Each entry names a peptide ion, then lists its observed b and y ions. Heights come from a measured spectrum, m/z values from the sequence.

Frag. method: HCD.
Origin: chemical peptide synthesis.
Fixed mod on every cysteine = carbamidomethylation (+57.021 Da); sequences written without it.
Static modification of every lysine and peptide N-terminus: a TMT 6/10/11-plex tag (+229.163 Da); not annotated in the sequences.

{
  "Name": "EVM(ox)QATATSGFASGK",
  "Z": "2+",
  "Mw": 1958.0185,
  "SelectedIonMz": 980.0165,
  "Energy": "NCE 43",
  "data": {"359.213": [100, "b(1)+"], "376.276": [22, "y(1)+"], "433.297": [29, "y(2)+"], "458.281": [46, "b(2)+"], "520.329": [30, "y(3)+"], "591.366": [19, "y(4)+"], "605.317": [6, "b(3)+"], "733.375": [3, "b(4)+"], "738.435": [7, "y(5)+"], "795.456": [13, "y(6)+"], "804.412": [2, "b(5)+"], "882.488": [15, "y(7)+"], "983.536": [8, "y(8)+"], "1054.573": [9, "y(9)+"], "1155.621": [3, "y(10)+"], "1226.658": [3, "y(11)+"]}
}

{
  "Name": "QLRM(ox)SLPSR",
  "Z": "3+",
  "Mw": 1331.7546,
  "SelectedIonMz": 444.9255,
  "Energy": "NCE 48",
  "data": {"175.119": [86, "y(1)+"], "180.106": [4, "y(3)++"], "262.151": [10, "y(2)+"], "314.211": [17, "b(3)++"], "358.229": [100, "b(1)+"], "359.204": [47, "y(3)+"], "431.244": [2, "b(5)++"], "471.313": [36, "b(2)+"], "472.288": [34, "y(4)+"], "536.313": [1, "b(7)++"], "559.320": [21, "y(5)+"]}
}

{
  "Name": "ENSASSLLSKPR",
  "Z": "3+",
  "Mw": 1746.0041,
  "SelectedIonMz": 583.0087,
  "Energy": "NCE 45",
  "data": {"175.119": [87, "y(1)+"], "272.172": [79, "y(2)+"], "315.218": [3, "y(3)++"], "358.734": [8, "y(4)++"], "359.213": [56, "b(1)+"], "415.276": [10, "y(5)++"], "471.819": [5, "y(6)++"], "473.256": [63, "b(2)+"], "515.335": [4, "y(7)++"], "558.851": [9, "y(8)++"], "560.288": [100, "b(3)+"], "594.369": [6, "y(9)++"], "629.430": [11, "y(3)+"], "631.325": [67, "b(4)+"], "637.885": [9, "y(10)++"], "694.907": [10, "y(11)++"], "716.462": [46, "y(4)+"], "718.357": [73, "b(5)+"], "738.427": [4, "b(10)++"], "786.953": [12, "b(11)++"], "805.389": [89, "b(6)+"], "829.546": [42, "y(5)+"], "918.473": [34, "b(7)+"], "942.630": [19, "y(6)+"], "1029.662": [24, "y(7)+"], "1031.557": [16, "b(8)+"], "1116.694": [38, "y(8)+"], "1187.731": [17, "y(9)+"], "1274.763": [13, "y(10)+"], "1388.806": [9, "y(11)+"]}
}

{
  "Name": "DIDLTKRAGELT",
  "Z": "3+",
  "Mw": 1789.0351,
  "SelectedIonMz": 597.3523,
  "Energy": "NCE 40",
  "data": {"120.066": [11, "y(1)+"], "233.150": [6, "y(2)+"], "345.197": [45, "b(1)+"], "458.281": [15, "b(2)+"], "502.309": [5, "y(7)++"], "552.832": [3, "y(8)++"], "572.853": [16, "b(6)++"], "573.308": [100, "b(3)+"], "609.374": [54, "y(9)++"], "646.352": [5, "y(6)+"], "666.888": [6, "y(10)++"], "686.392": [14, "b(4)+"], "714.932": [2, "b(9)++"], "723.430": [21, "y(11)++"], "779.454": [5, "b(10)++"], "787.440": [13, "b(5)+"], "1104.657": [2, "y(8)+"]}
}